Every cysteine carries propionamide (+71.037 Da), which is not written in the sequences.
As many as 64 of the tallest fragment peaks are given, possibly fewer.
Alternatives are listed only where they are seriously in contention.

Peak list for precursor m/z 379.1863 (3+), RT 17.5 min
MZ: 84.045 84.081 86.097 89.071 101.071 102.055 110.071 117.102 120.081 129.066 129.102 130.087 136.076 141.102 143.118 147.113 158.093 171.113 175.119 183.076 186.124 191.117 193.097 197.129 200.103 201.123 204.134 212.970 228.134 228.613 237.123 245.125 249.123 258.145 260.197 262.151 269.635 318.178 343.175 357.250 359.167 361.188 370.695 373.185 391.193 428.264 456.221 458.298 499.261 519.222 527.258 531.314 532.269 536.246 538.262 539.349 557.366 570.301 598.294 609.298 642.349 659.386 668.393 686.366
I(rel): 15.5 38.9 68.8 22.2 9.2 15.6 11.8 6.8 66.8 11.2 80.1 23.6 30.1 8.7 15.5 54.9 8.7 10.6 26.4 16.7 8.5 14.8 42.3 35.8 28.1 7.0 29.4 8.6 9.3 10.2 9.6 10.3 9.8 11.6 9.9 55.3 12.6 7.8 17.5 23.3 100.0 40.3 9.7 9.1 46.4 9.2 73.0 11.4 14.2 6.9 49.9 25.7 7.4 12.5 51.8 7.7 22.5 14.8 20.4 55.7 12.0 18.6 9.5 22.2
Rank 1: RSDPAAFESR, secure
Chemical formula: C47H74N16O17
Theoretical neutral mass: 1134.5418 Da
Precursor error: -4.1 ppm
Share of listed intensity explained: 42%
Cleavages seen: 7 of 9
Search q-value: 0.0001
Protein: ATP synthase mitochondrial F1 complex assembly factor 1 (ATPAF1, A0A3Q1MNZ0)
Residues: 109-118
Species: Bos taurus
Measured neutral mass: 1134.537 Da
Order taken from the database: R1-D3
Explained peaks:
- Imm-E-H2O, 84.045
- Imm-E, 102.055
- Imm-F, 120.081
- y1-NH3, 158.093
- y1, 175.119
- b4++, 228.613
- y2-NH3, 245.125
- y2, 262.151
- y4++, 269.635
- b3, 359.167
- b7++, 373.185
- y3, 391.193
- b4, 456.221
- a5, 499.261
- b5, 527.258
- y4, 538.262
- a6, 570.301
- b6, 598.294
- y5, 609.298

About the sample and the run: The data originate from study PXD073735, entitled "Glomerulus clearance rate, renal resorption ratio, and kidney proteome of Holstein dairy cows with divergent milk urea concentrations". The sample material stems from Bos taurus. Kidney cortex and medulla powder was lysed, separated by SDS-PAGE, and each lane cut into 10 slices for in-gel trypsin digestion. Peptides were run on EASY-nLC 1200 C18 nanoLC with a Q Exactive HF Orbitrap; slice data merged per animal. Sample details: strain: German Holstein; material: kidney cortex and medulla; medium: total mixed ration, 15% crude protein. The proteins were cleaved with trypsin. The instrument used was Q Exactive HF.